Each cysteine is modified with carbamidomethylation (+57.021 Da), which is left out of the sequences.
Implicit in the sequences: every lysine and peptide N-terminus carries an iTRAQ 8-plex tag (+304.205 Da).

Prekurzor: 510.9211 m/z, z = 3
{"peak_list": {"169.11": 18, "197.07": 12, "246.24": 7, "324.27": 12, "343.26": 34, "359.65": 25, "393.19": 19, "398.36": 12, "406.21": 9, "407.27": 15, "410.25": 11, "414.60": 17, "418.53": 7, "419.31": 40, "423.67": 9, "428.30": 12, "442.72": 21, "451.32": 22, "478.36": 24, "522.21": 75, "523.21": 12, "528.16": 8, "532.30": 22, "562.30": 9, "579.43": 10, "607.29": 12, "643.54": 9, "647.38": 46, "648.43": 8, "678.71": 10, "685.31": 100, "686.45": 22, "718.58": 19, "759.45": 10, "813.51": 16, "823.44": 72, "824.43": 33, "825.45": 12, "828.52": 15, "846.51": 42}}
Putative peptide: NLDAQYEM[Oxidation]AR
Confidence: 99%
Modifications: oxidation on M8; Molecular formula: C57[13C]7H103N18[15N]O22S; Theoretical neutral mass: 1529.7451 Da; Precursor mass error: -2.4 ppm; Bonds covered: 9 of 9; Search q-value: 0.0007; Measured neutral mass: 1529.741 Da
Assignments:
- y(3)++, 197.07
- y(2), 246.24
- y(5)++, 343.26
- y(3), 393.19
- y(6)-H2O++, 398.36
- y(6)++, 407.27
- b(1), 419.31
- b(5)++, 423.67
- y(7)++, 442.72
- y(4), 522.21
- y(4) 13C, 523.21
- b(2), 532.30
- b(8)++, 643.54
- b(3), 647.38
- b(3) 13C, 648.43
- b(9)++, 678.71
- y(5), 685.31
- y(5) 13C, 686.45
- y(6), 813.51
- b(5), 846.51

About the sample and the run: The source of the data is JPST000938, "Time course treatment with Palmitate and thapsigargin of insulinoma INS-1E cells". The specimen is from Rattus rattus. Recorded for this sample: material: INS-1E insulinoma cells; strain: INS-1E. Proteins were subjected to digestion with trypsin. The peptide ions were fragmented by CID; the mass spectrometer was LTQ Orbitrap Velos. Low-resolution MS/MS; allow 0.5 m/z on fragment masses.